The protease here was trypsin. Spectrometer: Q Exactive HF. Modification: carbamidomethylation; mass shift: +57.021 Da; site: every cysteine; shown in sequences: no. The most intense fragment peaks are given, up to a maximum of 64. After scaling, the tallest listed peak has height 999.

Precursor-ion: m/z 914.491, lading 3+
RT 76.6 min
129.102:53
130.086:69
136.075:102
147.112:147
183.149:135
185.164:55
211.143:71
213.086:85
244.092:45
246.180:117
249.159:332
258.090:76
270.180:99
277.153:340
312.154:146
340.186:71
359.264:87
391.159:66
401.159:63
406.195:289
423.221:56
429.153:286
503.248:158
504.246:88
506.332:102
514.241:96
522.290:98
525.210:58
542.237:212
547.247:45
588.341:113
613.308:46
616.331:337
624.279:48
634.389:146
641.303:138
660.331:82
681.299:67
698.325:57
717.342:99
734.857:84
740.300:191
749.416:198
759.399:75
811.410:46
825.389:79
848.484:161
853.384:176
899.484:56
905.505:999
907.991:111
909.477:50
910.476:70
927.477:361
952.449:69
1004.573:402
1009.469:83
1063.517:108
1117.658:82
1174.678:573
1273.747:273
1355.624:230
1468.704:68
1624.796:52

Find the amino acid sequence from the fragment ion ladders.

With a charge of 3+, the precursor at m/z 914.491 amounts to 2740.451 Da as a neutral molecule.

With water plus a proton (19.018) as the starting point, the y ladder from the C-terminus reads:
y1 147.112: +128.094 = K
y2 246.180: +99.068 = V
y3 359.264: +113.084 = L/I
y4 506.332: +147.068 = F
y5 634.389: +128.057 = Q
y6 749.416: +115.027 = D
y7 848.484: +99.068 = V
y8 905.505: +57.021 = G
y9 1004.573: +99.068 = V
y10 1117.658: +113.085 = L/I
y11 1174.678: +57.020 = G
y12 1273.747: +99.069 = V
From the end of the y ladder to the whole peptide (MH+): 1467.71 = a gap, not read here

The b ladder begins at 1.007 (a proton) and is read from the N-terminus:
b2 277.153: +276.146 = maybe L/I + Y; order not shown
b3 406.195: +129.042 = E
b4 503.248: +97.053 = P
b5 616.331: +113.083 = L/I
b ion 927.477: +311.146 = a gap, not read here
b ion 1355.624: +428.147 = a gap, not read here
b ion 1468.704: +113.080 = L/I
b ion 1624.796: +156.092 = maybe R, or G + V; order not shown

Result: <gap 276.146>EPL<gap 311.146><gap 428.147>LVGLVGVDQFLVK, incomplete where a mass is shown. I and L are not distinguished.

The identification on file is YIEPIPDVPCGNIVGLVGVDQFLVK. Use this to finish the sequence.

YI weighs 276.147, for the gap of 276.146.
PDV weighs 311.148, for the gap of 311.146.
PC[Carbamidomethyl]GN weighs 428.148, for the gap of 428.147.
The whole peptide comes to 2740.451 Da, against 2740.451 measured.

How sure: 99%
Labelled peaks: 905.505 is y8 | 1174.678 is y11 | 1004.573 is y9 | 927.477 is b8 | 277.153 is b2 | 616.331 is b5 | 249.159 is a2 | 406.195 is b3 | 429.153 is internal-PCGN | 1273.747 is y12 | 1355.624 is b12 | 542.237 is internal-PCGNI | 749.416 is y6 | 848.484 is y7 | 503.248 is b4 | 147.112 is y1 | 634.389 is y5 | 312.154 is internal-PDV | 641.303 is internal-PCGNIV | 183.149 is internal-PI-28 | 246.180 is y2 | 588.341 is a5 | 907.991 is y17^2 | 136.075 is immonium Y | 506.332 is y4 | 270.180 is internal-IVG | 522.290 is internal-PIPDV | 504.246 is internal-DQFL | 359.264 is y3 | 213.086 is internal-PD | 1117.658 is y10 | 258.090 is internal-PC | 211.143 is internal-PI | 340.186 is internal-IEP | 130.086 is y1-17 | 1468.704 is b13 | 391.159 is internal-DQF | 899.484 is y17-17^2 | 423.221 is internal-PIPD | 129.102 is y1-18 | 1624.796 is b15 | 244.092 is internal-DQ